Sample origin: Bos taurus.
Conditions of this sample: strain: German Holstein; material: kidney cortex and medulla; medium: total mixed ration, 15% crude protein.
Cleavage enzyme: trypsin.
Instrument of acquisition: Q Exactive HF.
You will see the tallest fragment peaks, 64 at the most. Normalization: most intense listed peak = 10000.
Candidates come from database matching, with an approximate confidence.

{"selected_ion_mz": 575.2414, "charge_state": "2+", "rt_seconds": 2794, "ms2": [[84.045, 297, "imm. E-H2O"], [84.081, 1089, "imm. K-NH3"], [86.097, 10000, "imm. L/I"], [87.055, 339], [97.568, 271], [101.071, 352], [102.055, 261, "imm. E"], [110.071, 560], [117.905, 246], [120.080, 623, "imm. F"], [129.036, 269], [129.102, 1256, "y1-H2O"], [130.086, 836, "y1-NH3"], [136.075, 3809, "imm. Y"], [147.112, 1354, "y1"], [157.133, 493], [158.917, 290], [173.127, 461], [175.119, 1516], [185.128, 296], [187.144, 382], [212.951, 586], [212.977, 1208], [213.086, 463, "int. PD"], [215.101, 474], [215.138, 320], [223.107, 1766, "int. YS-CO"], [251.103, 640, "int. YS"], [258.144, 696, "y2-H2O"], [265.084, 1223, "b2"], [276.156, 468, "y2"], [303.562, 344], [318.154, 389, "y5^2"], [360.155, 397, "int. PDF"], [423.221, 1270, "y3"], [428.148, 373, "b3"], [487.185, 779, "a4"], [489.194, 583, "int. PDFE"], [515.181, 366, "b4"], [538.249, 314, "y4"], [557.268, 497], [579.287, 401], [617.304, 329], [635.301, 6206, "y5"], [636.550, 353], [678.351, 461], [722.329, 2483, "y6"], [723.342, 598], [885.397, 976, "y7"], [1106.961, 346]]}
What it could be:
* IC(+47.98)YSPDFEK (confidence 0.90)
Intensity explained: 77%